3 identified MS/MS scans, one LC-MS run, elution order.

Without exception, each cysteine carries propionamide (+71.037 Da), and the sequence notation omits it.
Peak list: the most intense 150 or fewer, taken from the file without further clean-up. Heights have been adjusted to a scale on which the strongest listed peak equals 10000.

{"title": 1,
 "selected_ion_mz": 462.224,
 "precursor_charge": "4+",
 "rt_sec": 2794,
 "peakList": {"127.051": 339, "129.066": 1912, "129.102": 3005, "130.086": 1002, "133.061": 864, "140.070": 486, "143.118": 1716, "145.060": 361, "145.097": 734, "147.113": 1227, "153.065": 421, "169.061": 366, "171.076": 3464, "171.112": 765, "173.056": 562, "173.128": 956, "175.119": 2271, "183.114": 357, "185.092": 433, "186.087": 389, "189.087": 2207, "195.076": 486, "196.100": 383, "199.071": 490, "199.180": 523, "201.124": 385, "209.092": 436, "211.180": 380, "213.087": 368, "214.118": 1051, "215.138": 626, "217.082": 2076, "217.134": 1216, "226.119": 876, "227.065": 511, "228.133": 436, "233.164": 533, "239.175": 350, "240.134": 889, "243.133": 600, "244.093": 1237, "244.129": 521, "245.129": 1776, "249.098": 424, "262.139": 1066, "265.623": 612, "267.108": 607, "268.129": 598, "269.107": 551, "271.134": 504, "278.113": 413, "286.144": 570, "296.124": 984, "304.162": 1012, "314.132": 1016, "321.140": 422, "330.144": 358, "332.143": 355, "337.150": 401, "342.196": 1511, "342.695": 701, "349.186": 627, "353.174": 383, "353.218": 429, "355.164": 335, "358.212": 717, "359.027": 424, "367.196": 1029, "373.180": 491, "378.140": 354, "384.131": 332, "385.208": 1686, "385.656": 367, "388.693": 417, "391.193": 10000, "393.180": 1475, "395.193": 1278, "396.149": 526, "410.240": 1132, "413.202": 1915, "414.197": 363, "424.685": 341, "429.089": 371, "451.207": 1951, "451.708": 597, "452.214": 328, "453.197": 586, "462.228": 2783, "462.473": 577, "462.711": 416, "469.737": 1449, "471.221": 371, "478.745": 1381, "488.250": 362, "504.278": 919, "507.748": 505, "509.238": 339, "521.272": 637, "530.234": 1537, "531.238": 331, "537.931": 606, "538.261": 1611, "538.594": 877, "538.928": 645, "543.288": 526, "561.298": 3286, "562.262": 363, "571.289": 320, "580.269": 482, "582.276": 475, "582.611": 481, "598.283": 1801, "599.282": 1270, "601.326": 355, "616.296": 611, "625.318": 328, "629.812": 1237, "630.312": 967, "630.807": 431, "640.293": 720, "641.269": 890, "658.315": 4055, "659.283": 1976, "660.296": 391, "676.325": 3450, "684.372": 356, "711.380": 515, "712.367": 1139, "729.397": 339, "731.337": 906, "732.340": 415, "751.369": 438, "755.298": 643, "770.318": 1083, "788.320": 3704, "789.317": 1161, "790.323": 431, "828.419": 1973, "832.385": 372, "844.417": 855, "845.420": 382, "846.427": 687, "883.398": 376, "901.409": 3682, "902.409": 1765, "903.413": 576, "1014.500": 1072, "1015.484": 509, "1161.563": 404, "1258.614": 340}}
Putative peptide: TDQDKPFILEEHMDK (confidence 99%)
Elemental formula: C80H124N20O28S; Organism: Bos taurus
Marked peaks:
* 129.102 = y1-H2O
* 130.086 = y1-NH3
* 147.113 = y1
* 189.087 = a2
* 199.071 = b2-H2O
* 217.082 = b2
* 244.129 = y2-H2O
* 262.139 = y2
* 265.623 = y4^2+
* 321.140 = y5-H2O^2+
* 330.144 = y5^2+
* 358.212 = internal PFI
* 378.140 = internal EEH-H2O
* 384.131 = internal HMD
* 385.656 = y6-H2O^2+
* 393.180 = y3
* 396.149 = internal EEH
* 451.207 = y7^2+
* 451.708 = y7^2+ iso1
* 452.214 = y7^2+ iso2
* 488.250 = internal DKPF
* 507.748 = y8^2+
* 509.238 = internal LEEH
* 521.272 = b9-NH3^2+
* 530.234 = y4
* 531.238 = y4 iso1
* 582.276 = y14^3+
* 582.611 = y14^3+ iso1
* 629.812 = y10^2+
* 630.312 = y10^2+ iso1
* 641.269 = y5-H2O
* 659.283 = y5
* 751.369 = y12^2+
* 770.318 = y6-H2O
* 788.320 = y6
* 789.317 = y6 iso1
* 790.323 = y6 iso2
* 832.385 = b7
* 883.398 = y7-H2O
* 901.409 = y7
* 902.409 = y7 iso1
* 903.413 = y7 iso2
* 1014.500 = y8
* 1161.563 = y9
* 1258.614 = y10

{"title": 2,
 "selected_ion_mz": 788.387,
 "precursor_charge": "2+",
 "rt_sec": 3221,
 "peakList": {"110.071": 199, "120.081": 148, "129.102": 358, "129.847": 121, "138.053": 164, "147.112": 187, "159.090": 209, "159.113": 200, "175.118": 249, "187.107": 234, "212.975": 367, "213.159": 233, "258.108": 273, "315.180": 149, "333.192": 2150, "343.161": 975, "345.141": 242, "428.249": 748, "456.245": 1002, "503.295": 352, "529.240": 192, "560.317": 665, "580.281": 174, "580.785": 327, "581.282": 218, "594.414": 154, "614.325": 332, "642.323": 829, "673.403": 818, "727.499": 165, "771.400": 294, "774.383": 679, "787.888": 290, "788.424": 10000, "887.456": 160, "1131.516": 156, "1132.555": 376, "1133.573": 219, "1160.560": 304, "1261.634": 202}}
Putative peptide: SVQESGTLPLMEER (confidence 90%)
Elemental formula: C65H110N18O25S; Organism: Bos taurus
Marked peaks:
* 159.113 = a2
* 175.118 = y1
* 187.107 = b2
* 774.383 = y6
* 887.456 = y7
* 1132.555 = y10
* 1261.634 = y11

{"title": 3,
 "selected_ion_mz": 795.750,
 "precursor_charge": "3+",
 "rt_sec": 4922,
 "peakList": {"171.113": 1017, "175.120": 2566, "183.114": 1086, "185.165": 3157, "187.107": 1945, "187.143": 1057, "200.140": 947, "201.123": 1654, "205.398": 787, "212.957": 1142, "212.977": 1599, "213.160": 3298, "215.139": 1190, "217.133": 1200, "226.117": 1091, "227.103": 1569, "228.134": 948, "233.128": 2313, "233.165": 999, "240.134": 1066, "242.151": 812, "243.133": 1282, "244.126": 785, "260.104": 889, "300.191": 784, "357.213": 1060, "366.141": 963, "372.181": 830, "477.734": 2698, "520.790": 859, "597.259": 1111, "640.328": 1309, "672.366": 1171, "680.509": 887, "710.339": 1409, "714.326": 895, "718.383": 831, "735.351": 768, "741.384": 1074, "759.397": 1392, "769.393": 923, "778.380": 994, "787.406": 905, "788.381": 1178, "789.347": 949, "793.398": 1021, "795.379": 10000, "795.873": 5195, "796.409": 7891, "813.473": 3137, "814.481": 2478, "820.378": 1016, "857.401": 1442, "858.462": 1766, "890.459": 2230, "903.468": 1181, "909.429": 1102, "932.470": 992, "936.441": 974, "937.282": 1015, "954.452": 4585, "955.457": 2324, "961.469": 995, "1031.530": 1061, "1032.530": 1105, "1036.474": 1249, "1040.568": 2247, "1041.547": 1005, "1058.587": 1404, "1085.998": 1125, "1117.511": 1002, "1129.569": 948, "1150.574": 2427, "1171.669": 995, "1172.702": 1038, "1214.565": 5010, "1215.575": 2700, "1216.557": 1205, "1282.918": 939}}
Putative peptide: KVEPFASVLSLPYPFISEM[Oxidation]SK (confidence 99%)
Elemental formula: C112H173N23O32S; Organism: Bos taurus
Marked peaks:
* 300.191 = internal SVL
* 357.213 = b3
* 477.734 = y8^2+
* 520.790 = b10-H2O^2+
* 597.259 = y5
* 672.366 = b6
* 710.339 = y6
* 741.384 = b7-H2O
* 759.397 = b7
* 793.398 = y7-CH4SO
* 857.401 = y7
* 858.462 = b8
* 890.459 = y8-CH4SO
* 936.441 = y8-H2O
* 954.452 = y8
* 955.457 = y8 iso1
* 1040.568 = b10-H2O
* 1041.547 = b10-NH3
* 1058.587 = b10
* 1117.511 = y9
* 1150.574 = y10-CH4SO
* 1171.669 = b11
* 1214.565 = y10
* 1215.575 = y10 iso1

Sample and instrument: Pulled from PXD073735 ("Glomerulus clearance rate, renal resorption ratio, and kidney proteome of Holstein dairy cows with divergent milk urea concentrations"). This sample is of Bos taurus origin. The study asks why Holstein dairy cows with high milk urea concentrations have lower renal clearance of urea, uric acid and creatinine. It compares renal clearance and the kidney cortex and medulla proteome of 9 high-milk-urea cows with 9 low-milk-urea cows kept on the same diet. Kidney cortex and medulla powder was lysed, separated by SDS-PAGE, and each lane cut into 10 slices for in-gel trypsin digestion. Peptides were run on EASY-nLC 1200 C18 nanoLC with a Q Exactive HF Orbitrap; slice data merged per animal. Proteolytic enzyme: trypsin. Run on Q Exactive HF.